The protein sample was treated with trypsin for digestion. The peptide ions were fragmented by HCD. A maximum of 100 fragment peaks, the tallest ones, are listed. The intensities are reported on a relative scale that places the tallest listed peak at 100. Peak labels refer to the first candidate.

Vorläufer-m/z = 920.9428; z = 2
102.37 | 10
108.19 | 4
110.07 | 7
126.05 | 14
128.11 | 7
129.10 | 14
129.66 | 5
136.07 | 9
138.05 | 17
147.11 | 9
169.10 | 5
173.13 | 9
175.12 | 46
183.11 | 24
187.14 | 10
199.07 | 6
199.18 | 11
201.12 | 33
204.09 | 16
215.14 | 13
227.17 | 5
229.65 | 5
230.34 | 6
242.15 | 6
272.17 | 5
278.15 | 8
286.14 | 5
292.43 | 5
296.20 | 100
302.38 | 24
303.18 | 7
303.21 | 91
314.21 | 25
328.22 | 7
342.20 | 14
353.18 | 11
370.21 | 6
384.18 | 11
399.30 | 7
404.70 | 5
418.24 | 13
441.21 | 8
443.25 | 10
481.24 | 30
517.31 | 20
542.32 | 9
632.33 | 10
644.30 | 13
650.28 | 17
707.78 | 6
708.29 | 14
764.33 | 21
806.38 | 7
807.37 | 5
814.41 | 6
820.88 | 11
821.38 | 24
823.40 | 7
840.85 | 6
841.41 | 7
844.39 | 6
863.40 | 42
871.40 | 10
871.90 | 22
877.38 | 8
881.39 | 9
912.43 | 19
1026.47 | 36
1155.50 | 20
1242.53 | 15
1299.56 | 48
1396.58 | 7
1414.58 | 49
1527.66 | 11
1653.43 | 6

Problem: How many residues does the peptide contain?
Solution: 16 residues.

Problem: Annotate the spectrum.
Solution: y1+ +R at 175.12, y2+ +K at 303.21, y3+ +D at 418.24, y4+ +V at 517.31, y5+ +D at 632.33, y6+ +C(+71.04) at 806.38, y7+ +G at 863.40, y8+ +Y at 1026.47, y9+ +E at 1155.50, y10+ +S at 1242.53, y11+ +G at 1299.56, y11++ at 650.28, y12+ +D at 1414.58, y12++ at 707.78, y13+ +L at 1527.66, y13++ at 764.33, y14++ +L at 820.88, y15++ +T at 871.40, b2+ +VT at 201.12, b3+ +L at 314.21, b5+ +LD at 542.32, y12-H2O+ at 1396.58, b2-H2O+ at 183.11, b3-H2O+ at 296.20, a2+ at 173.13, parent-NH3++ at 912.43, int. TL-CO at 187.14, int. LL-CO at 199.18, int. TL at 215.14, int. LL at 227.17, int. LDG at 286.14, int. TLL at 328.22, int. LLD at 342.20, int. TLLD at 443.25, imm Y at 136.07, y6+ isotope at 807.37

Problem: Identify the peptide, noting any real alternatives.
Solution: VTLLDGSEYGC(+71.04)DVDKR (good)

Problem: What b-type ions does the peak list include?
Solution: b2, b3 and b5.

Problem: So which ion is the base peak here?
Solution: m/z 296.20: b3-H2O+, the first 3 residues (VTL), charge 1+ after loss of water.

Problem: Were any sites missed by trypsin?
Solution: 1 missed, following K15.

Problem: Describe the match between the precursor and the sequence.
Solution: The computed m/z is 920.9409; the error is therefore +2.0 ppm.